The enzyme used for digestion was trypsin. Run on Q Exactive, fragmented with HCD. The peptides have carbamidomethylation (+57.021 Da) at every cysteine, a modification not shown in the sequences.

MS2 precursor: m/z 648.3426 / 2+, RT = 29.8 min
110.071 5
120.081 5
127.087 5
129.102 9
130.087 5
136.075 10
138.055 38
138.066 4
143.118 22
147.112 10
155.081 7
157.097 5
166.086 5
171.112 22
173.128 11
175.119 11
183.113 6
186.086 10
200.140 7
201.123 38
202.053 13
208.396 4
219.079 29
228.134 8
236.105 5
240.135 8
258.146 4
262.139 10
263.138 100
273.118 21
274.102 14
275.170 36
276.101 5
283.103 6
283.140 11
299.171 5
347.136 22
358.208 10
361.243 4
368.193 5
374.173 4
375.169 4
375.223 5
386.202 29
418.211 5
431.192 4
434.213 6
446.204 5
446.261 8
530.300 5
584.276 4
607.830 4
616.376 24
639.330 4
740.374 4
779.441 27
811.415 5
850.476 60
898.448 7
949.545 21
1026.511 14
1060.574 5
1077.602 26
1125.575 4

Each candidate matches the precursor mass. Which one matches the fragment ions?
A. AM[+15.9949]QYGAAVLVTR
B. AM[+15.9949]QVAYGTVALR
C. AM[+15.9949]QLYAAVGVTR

B
The number of matched b and y ions is 5 for A, 9 for B and 5 for C.

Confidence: 99%
Annotated peaks:
| m/z | ion |
|---|---|
| 136.075 | immonium Y |
| 155.081 | b2-CH4SO |
| 175.119 | y1 |
| 219.079 | b2 |
| 240.135 | int(GTV-H2O) |
| 258.146 | int(GTV) |
| 283.140 | b3-CH4SO |
| 299.171 | int(QVA) |
| 347.136 | b3 |
| 375.169 | int(M[+15.9949]QV) |
| 418.211 | a4 |
| 446.204 | b4 |
| 530.300 | y10-H2O^2 |
| 616.376 | y6 |
| 639.330 | precursor-H2O^2 |
| 779.441 | y7 |
| 850.476 | y8 |
| 949.545 | y9 |
| 1060.574 | y10-NH3 |
| 1077.602 | y10 |